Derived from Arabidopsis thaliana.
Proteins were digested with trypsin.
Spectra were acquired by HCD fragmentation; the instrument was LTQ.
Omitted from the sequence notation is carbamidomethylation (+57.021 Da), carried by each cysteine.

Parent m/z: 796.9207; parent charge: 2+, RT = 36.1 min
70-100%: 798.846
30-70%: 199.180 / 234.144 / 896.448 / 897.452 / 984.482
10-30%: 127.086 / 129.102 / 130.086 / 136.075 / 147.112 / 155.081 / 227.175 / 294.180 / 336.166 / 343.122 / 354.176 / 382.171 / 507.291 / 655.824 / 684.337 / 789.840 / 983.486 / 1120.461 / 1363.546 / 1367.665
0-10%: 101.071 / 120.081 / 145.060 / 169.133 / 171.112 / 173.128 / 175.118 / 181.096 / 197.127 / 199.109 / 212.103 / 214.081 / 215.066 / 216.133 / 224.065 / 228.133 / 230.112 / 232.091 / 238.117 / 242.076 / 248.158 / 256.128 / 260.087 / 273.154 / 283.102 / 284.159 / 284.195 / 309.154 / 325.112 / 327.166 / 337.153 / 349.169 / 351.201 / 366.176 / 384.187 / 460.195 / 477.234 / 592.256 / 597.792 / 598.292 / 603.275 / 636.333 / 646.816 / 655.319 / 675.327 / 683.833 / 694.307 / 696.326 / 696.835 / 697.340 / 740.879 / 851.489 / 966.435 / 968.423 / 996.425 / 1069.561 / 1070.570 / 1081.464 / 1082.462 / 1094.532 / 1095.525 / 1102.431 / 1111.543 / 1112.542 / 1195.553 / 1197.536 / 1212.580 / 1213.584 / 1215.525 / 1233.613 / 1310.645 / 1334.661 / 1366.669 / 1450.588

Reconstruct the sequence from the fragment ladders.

Precursor at m/z 796.9207 and 2+, hence neutral mass 1591.827 Da.

The y-ion series, read from the C-terminus, with a start of 19.018 (water plus a proton):
y1 147.112: +128.094 = K
y2 294.180: +147.068 = F
y ion 507.291: +213.111 = a gap, perhaps G + R, or N + V
y ion 636.333: +129.042 = E
y ion 896.448: +260.115 = a gap, perhaps L/I + M(+15.99), or P + Y
y ion 983.486: +87.038 = S
y ion 1111.543: +128.057 = Q
y ion 1212.580: +101.037 = T
y ion 1366.669: +154.089 = a gap, perhaps G + P
End of the y ladder to MH+: 226.17 = possibly L/I + L/I

Start at 1.007 (a proton) and follow the b series from the N-terminus:
b2 227.175: +226.168 = possibly L/I + L/I
b3 284.195: +57.020 = G

Joining the ladders at b 284.195 and y 1212.580: 97.07 = P

Result: <gap 226.168>GPTQS<gap 260.115>E<gap 213.111>FK, incomplete where a mass is shown.

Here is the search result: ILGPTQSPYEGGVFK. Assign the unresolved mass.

IL weighs 226.168, for the gap of 226.168.
PY weighs 260.116, for the gap of 260.115.
GGV weighs 213.111, for the gap of 213.111.
Calculated mass 1591.825 Da; observed 1591.827 Da.

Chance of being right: 99%
Annotation:
101.071	imm. Q
120.081	imm. F
129.102	y1-18
130.086	y1-17
136.075	imm. Y
147.112	y1
199.180	a2
227.175	b2
238.117	internal-GPT-18
256.128	internal-GPT
284.195	b3
294.180	y2
309.154	internal-PTQ-18
327.166	internal-PTQ
384.187	internal-GPTQ
507.291	y5
597.792	y11-18^2
603.275	internal-PYEGGV
636.333	y6
655.319	y12^2
675.327	y13-17^2
683.833	y13^2
896.448	y8
983.486	y9
984.482	y9 iso1
1111.543	y10
1195.553	y11-17
1212.580	y11
1366.669	y13